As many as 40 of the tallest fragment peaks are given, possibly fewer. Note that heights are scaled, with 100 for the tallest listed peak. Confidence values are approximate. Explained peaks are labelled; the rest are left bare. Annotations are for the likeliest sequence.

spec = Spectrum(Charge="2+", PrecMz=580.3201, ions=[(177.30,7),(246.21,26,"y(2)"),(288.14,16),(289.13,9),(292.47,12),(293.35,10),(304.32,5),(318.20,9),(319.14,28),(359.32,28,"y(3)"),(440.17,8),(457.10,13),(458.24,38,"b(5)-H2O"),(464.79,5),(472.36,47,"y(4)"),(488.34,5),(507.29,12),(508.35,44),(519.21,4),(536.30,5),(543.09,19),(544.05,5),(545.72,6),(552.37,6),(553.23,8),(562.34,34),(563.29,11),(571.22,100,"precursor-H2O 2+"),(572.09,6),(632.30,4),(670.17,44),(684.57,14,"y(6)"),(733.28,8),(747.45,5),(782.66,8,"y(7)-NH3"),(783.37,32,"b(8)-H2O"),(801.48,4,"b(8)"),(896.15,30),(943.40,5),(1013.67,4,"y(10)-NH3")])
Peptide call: ESGSDIVIIAR (prob. 99%)
Calculated monoisotopic mass: 1158.6245 Da
Precursor mass error: +1.0 ppm
Intensity explained: 44%
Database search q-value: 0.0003
Taxon: Oryza sativa
Precursor neutral mass: 1158.626 Da
Order taken from the database: E1-D5, I6-V7, A10-R11

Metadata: Biological source: Oryza sativa. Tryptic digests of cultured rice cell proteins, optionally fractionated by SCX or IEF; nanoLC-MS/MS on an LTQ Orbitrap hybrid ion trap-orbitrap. Experimental condition: material: undifferentiated cultured cells; extract: tryptic digest; fraction: IEF fraction 1. Cleaved with trypsin. Analysis was carried out on LTQ Orbitrap. Low-resolution MS/MS; allow 0.5 m/z on fragment masses.